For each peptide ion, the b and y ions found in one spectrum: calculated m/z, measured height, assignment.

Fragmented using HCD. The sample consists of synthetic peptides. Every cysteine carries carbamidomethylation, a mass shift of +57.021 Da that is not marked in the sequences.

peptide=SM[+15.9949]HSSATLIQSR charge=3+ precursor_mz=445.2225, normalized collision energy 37
175.119 28 y1
235.075 3 b2
252.150 2 y4^2+
262.151 27 y2
359.645 1 b7^2+
372.134 12 b3
390.210 100 y3
459.166 12 b4
503.294 100 y4
546.198 8 b5
616.378 32 y5
617.235 9 b6
717.425 7 y6
718.282 9 b7
831.367 2 b8

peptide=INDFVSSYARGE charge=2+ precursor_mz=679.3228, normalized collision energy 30
228.134 18 b2
343.161 42 b3
361.183 4 y3
432.220 8 y4
490.230 9 b4
589.298 3 b5
595.283 10 y5
682.315 20 y6
769.348 100 y7
868.416 48 y8
926.425 1 b8
1015.484 19 y9
1130.511 29 y10
1244.554 12 y11

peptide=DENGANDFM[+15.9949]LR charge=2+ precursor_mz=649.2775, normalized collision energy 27
175.119 25 y1
245.077 67 b2
288.203 23 y2
359.120 17 b3
406.192 4 y6^2+
416.141 27 b4
435.238 27 y3
441.711 2 y7^2+
470.221 3 y8^2+
487.178 10 b5
527.243 30 y9^2+
582.307 42 y4
591.764 1 y10^2+
601.221 2 b6
697.334 44 y5
716.248 2 b7
811.377 100 y6
882.414 29 y7
939.435 54 y8
1053.478 25 y9

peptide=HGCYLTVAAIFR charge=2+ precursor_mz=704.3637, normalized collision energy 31
175.119 16 y1
195.088 96 b2
322.187 6 y2
355.118 24 b3
435.271 5 y3
451.713 4 b8^2+
487.232 2 b9^2+
506.309 9 y4
518.182 19 b4
577.346 21 y5
631.266 19 b5
676.414 20 y6
732.313 5 b6
777.462 52 y7
831.382 6 b7
890.546 37 y8
902.419 5 b8
973.456 9 b9
1053.609 47 y9
1086.540 5 b10
1213.640 71 y10
1233.609 2 b11
1270.661 100 y11